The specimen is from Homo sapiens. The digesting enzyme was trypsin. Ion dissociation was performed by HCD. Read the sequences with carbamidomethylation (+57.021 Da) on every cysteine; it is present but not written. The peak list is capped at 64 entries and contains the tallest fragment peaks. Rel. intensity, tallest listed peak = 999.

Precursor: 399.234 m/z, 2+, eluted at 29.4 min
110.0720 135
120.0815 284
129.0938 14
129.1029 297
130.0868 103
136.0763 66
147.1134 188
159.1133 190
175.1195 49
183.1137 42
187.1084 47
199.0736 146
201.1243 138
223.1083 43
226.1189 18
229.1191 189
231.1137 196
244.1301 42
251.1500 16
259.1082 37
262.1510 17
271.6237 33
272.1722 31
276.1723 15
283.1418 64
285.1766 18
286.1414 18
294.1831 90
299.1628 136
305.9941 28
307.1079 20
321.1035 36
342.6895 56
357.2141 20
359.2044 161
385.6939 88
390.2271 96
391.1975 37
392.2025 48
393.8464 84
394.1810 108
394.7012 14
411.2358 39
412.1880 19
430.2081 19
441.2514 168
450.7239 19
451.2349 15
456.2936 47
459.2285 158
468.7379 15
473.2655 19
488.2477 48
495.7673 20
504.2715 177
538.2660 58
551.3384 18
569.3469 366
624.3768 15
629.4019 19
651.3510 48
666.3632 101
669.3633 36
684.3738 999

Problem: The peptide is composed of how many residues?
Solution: Residues: 6.

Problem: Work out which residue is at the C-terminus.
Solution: Lysine (K).

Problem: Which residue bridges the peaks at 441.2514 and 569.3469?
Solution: The spacing comes out at 128.0955. That corresponds to lysine (K), residue mass 128.0950.

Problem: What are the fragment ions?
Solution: 147.11 is y1 +K; 294.18 is y2 +F; 441.25 is y3 +F; 569.35 is y4 +K; 285.18 is y4++; 684.37 is y5 +D; 342.69 is y5++; 229.12 is b2 +ID; 357.21 is b3 +K; 651.35 is b5 +FF; 129.10 is y1-H2O; 130.09 is y1-NH3; 276.17 is y2-H2O; 551.34 is y4-H2O; 666.36 is y5-H2O; 244.13 is b4-NH3++; 201.12 is a2; 390.23 is precursor-H2O++; 391.20 is internal DKF; 538.27 is internal DKFF; 120.08 is imm(F)

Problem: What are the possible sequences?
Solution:
#1 IDKFFK, probability 98%